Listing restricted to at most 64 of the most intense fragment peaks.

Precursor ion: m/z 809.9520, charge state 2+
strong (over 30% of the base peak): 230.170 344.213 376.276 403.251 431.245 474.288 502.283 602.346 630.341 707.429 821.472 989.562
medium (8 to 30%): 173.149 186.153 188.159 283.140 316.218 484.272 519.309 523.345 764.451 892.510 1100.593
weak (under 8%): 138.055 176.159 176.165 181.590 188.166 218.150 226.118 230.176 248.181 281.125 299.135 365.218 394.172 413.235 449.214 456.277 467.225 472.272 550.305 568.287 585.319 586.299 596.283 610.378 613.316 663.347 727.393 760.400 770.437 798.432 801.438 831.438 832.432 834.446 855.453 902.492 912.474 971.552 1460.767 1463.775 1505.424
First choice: [TMT6plex]-NSAQPAGGPSFK[TMT6plex] - secure, 99%
Molecular formula: C66[13C]8H117N17[15N]2O21
Error: +0.9 ppm
Cleavages seen: 11 of 11
From protein: Solute carrier organic anion transporter family member 1C1 (Slco1c1, Q9EPZ7)
Protein's organism: Rattus norvegicus
Measured neutral mass: 1617.889 Da
Residues the ladder does not order: none
Fragment matches: 226.118 (int QP), 230.170 (intact tag), 283.140 (int PAGG), 299.135 (int GGPS), 316.218 (a1), 344.213 (b1), 376.276 (y1), 403.251 (a2), 413.235 (b2-H2O), 431.245 (b2), 467.225 (int PAGGPS), 474.288 (a3), 484.272 (b3-H2O), 502.283 (b3), 523.345 (y2), 550.305 (y9-H2O++), 602.346 (a4), 610.378 (y3), 613.316 (b4-NH3), 630.341 (b4), 707.429 (y4), 727.393 (b5), 764.451 (y5), 770.437 (a6), 798.432 (b6), 801.438 (precursor-NH3++), 821.472 (y6), 855.453 (b7), 892.510 (y7), 912.474 (b8), 971.552 (y8-H2O), 989.562 (y8), 1100.593 (y9-NH3)

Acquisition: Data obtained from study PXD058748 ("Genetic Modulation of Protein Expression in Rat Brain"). organism=Rattus norvegicus. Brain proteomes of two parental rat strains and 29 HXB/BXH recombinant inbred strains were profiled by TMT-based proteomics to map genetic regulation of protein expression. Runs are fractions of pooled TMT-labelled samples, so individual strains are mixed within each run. Conditions of this sample: material: whole brain. The enzyme used for digestion was trypsin. Instrument: Orbitrap Fusion (fragmentation by HCD).